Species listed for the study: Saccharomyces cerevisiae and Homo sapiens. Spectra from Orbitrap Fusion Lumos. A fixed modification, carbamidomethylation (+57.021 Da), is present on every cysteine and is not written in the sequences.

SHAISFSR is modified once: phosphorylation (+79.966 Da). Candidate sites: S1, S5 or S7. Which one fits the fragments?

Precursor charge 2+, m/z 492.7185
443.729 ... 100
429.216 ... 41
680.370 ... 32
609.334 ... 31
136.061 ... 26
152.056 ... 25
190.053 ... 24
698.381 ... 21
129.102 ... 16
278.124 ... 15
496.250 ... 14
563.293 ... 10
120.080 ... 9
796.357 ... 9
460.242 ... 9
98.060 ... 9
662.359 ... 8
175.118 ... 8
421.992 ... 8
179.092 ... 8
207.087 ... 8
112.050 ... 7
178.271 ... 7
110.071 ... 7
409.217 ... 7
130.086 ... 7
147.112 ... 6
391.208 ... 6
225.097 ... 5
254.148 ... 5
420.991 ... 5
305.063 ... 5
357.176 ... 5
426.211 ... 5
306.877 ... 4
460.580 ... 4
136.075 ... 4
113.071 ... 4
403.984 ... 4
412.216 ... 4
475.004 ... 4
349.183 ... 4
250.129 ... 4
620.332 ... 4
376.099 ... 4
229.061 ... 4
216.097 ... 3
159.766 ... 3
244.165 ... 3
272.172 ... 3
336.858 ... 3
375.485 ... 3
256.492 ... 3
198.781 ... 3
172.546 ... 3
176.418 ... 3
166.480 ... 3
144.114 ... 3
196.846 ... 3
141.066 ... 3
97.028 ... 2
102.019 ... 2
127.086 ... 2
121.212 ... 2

Placement on S1 fits y4 at 496.250, y5 at 609.334 and y6 at 680.370; placement on S5 does not. S1 accounts for b2 at 305.063, y5 at 609.334 and y6 at 680.370, which S7 cannot do. The site is S1: S(ph)HAISFSR.

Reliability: confident, 99%
Interpreted peaks: 175.118 [y1], 409.217 [y3], 496.250 [y4], 609.334 [y5], 680.370 [y6], 305.063 [b2], 376.099 [b3], 662.359 [y6-H2O], 207.087 [b2-H3PO4], 278.124 [b3-H3PO4], 391.208 [b4-H3PO4], 443.729 [p-H3PO4++], 110.071 [imm(H)], 120.080 [imm(F)]